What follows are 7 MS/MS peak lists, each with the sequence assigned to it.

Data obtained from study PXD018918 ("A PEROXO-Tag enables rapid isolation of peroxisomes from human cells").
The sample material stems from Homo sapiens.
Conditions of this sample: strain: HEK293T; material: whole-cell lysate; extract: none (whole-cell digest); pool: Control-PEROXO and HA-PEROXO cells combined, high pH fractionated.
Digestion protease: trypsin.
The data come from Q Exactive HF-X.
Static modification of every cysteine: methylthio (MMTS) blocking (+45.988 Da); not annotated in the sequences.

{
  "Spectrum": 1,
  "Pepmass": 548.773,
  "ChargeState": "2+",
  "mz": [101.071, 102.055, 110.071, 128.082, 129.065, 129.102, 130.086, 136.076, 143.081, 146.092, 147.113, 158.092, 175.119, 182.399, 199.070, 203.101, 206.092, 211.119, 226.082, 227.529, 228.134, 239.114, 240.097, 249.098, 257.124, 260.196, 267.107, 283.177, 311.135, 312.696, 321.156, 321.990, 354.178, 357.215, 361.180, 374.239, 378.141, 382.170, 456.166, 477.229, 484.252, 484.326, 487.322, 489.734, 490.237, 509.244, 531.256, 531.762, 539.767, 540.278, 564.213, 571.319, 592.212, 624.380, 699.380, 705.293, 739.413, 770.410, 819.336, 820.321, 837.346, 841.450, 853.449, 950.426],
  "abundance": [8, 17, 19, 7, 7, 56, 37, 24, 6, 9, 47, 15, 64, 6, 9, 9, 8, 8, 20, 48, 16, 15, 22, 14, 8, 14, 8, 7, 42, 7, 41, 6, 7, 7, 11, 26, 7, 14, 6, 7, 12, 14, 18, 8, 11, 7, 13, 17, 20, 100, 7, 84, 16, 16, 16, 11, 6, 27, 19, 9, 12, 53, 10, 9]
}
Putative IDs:
  THTHSDSALK	90%
Fragment matches: 129.102 (y1-18); 147.113 (y1); 130.086 (y1-17); 539.767 (parent-18^2); 110.071 (imm(H)); 819.336 (b8-18); 239.114 (b2); 260.196 (y2); 837.346 (b8); 950.426 (b9); 489.734 (y9-17^2); 211.119 (a2)

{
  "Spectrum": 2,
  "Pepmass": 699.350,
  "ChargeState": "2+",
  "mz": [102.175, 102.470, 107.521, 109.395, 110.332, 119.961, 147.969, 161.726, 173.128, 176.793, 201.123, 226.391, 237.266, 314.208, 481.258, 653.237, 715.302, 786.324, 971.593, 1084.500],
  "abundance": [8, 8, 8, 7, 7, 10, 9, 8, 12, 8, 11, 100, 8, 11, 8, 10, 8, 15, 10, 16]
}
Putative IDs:
  SLIANLAAANCYK	90%
Fragment matches: 1084.500 (y10); 786.324 (y7); 173.128 (a2); 314.208 (b3); 201.123 (b2); 715.302 (y6)

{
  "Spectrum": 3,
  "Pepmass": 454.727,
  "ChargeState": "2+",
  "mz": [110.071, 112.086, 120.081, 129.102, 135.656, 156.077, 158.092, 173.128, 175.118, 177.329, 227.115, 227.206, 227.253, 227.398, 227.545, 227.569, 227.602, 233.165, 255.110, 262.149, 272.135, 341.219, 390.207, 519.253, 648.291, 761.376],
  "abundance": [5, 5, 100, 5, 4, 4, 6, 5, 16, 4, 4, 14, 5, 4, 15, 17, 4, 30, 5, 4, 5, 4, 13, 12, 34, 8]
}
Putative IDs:
  FLEETNR	99%
Fragment matches: 120.081 (imm(F)); 648.291 (y5); 233.165 (a2); 175.118 (y1); 390.207 (b3); 761.376 (y6); 158.092 (y1-17); 112.086 (imm(R-17)); 272.135 (y2-17)

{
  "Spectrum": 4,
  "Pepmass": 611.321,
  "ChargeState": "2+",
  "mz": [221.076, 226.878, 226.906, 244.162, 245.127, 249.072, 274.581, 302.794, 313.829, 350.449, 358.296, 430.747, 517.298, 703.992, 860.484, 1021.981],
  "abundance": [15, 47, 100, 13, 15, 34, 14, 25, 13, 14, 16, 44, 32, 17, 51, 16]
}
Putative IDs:
  VCLPFVPATTK	90%
Fragment matches: 860.484 (y8); 430.747 (y8^2); 249.072 (b2); 517.298 (y5); 221.076 (a2)

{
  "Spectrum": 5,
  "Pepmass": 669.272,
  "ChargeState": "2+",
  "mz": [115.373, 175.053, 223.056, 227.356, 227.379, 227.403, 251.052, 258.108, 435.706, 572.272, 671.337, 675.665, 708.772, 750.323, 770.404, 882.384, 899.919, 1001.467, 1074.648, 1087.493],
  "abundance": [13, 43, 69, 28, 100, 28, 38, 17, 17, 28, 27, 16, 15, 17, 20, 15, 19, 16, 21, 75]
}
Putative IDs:
  TCSDDVVDYFK	90%
Fragment matches: 1087.493 (y9); 223.056 (a2); 251.052 (b2); 572.272 (y4); 671.337 (y5); 770.404 (y6)

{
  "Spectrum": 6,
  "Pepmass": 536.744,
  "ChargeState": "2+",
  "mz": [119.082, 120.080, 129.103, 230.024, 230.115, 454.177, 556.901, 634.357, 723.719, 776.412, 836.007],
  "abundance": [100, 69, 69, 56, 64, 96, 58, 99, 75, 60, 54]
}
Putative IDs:
  TQEFLSACK	90%
Fragment matches: 454.177 (y4); 129.103 (y1-18); 120.080 (imm(F)); 230.115 (b2)

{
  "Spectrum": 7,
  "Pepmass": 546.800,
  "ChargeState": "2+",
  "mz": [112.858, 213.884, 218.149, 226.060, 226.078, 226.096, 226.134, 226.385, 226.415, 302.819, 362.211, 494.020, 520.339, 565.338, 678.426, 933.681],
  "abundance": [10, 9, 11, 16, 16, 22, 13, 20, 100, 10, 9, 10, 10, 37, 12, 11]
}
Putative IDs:
  EGDLLFTVAK	90%
Fragment matches: 565.338 (y5); 678.426 (y6); 218.149 (y2)